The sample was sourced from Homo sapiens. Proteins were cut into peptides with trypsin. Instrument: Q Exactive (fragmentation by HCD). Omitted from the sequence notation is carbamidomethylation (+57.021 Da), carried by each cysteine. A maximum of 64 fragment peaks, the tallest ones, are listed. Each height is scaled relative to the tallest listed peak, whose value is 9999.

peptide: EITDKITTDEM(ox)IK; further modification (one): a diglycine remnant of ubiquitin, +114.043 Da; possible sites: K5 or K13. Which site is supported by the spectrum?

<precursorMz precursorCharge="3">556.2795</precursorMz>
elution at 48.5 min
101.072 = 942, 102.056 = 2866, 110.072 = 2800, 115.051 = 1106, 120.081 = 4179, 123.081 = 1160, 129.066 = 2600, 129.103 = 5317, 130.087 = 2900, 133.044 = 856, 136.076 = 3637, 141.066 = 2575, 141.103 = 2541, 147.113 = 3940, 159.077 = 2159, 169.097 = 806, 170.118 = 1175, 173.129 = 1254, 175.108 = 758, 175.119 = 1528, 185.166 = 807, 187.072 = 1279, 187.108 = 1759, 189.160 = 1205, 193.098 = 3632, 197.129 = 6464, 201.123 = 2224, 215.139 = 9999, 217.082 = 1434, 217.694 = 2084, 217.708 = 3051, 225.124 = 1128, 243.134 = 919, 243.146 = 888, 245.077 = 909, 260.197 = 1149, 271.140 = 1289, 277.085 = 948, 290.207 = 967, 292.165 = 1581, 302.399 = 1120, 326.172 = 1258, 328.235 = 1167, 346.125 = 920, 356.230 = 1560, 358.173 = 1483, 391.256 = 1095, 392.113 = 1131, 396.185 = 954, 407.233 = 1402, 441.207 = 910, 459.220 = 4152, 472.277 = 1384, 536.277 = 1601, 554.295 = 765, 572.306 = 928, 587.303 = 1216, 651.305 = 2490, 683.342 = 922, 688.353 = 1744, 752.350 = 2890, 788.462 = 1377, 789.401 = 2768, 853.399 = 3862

Ion evidence (y1 at 147.113, y6 at 752.350 and y7 at 853.399) fits K5, not K13. So it is K5: EITDK(gg)ITTDEM(ox)IK.

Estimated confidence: 99%
Peak labels: a2 (215.139), y1-H2O (129.103), internal-TDK(gg) (459.220), y1 (147.113), y7 (853.399), y1-NH3 (130.087), y6 (752.350), a1 (102.056), y7-CH4SO (789.401), y5 (651.305), y6-CH4SO (688.353), y4 (536.277), y3 (407.233), y4-CH4SO (472.277), b3-H2O (326.172), y5-CH4SO (587.303), y2 (260.197), internal-DEM(ox) (392.113), b2-H2O (225.124), internal-ITDK(gg) (572.306), b5-H2O (683.342), internal-TDE (346.125), b2 (243.134), internal-TDK(gg)-H2O (441.207)